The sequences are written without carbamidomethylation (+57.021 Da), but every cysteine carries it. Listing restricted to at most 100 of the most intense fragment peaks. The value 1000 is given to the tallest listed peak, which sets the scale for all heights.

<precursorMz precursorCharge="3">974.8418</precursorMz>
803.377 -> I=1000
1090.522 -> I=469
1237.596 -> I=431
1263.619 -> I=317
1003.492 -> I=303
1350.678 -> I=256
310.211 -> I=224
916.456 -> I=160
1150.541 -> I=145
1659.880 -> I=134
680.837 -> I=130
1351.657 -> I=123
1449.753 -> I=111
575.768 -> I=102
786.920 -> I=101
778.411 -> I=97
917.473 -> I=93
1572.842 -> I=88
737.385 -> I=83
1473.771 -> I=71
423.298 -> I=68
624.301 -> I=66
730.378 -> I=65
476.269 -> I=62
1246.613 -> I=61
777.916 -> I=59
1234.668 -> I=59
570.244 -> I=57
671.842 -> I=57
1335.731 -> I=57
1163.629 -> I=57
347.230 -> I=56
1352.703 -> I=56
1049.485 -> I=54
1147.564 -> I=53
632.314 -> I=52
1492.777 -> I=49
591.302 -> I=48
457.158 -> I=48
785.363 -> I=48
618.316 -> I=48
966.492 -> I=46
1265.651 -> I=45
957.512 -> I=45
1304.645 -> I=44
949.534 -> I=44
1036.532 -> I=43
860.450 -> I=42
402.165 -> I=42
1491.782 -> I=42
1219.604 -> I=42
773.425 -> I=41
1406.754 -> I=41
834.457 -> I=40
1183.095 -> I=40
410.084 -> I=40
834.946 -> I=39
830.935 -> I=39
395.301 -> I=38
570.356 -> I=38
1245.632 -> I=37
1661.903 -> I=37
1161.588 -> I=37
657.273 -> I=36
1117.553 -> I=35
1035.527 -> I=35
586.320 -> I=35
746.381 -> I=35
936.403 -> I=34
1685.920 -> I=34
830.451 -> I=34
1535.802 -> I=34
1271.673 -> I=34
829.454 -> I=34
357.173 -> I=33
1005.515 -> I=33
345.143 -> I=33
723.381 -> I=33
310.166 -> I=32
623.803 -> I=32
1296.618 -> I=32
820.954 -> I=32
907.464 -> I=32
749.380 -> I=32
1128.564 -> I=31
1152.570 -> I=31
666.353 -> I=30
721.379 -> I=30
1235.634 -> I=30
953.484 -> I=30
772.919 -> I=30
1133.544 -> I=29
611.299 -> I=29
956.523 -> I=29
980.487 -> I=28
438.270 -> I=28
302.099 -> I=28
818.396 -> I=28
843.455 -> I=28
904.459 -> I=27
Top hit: TLKNEYGTQDIPIVLFSSLPDDELSK
Assignment confidence: 0.99
Molecular formula: C131H208N30O45
Monoisotopic mass: 2921.4910 Da
Error: +4.3 ppm
Residues whose order the peaks leave open: T1-E5, G7-T8, P20-D21, L24-K26
Annotation: 347.230 = y3; 476.269 = y4; 591.302 = y5; 803.377 = y7; 916.456 = y8; 1003.492 = y9; 1090.522 = y10; 1237.596 = y11; 1350.678 = y12; 1449.753 = y13; 1659.880 = y15; 830.451 = y15++; 586.320 = b5; 749.380 = b6; 907.464 = b8; 1035.527 = b9; 1150.541 = b10; 575.768 = b10++; 1263.619 = b11; 632.314 = b11++; 680.837 = b12++; 1473.771 = b13; 737.385 = b13++; 1572.842 = b14; 786.920 = b14++; 1685.920 = b15; 843.455 = b15++; 785.363 = y7-H2O; 1219.604 = y11-H2O; 772.919 = y14-H2O++; 1245.632 = b11-H2O; 1246.613 = b11-NH3; 623.803 = b11-NH3++; 671.842 = b12-H2O++; 777.916 = b14-H2O++; 778.411 = b14-NH3++; 834.457 = b15-H2O++; 834.946 = b15-NH3++; 1235.634 = a11; 310.211 = PIV internal; 345.143 = TQD internal; 402.165 = GTQD internal; 423.298 = IPIV internal; 457.158 = PDDE internal; 570.244 = PDDEL internal; 657.273 = PDDELS internal; 773.425 = y14-H2O++ 13C; 1036.532 = b9 13C
Probable second peptide in the scan: GEDLEATADVAEVVSFAVK, charge 2, m/z 975.49; its peaks: 302.099 = b3; 949.534 = y9; 1163.629 = y11; 1234.668 = y12; 1406.754 = y14; 1535.802 = y15

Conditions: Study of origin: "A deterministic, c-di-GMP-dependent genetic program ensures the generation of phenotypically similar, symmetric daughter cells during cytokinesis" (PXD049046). Source species: Myxococcus xanthus. Recorded for this sample: material: cells; treatment: biotin 100 µM and cephalexin 35 µg/ml; time: 4 h; medium: 1% CTT liquid medium; extract: streptavidin enrichment of biotinylated proteins, on-bead tryptic digest. The peptides result from digestion with trypsin. Fragment spectra were generated by HCD and measured on Orbitrap Exploris 480.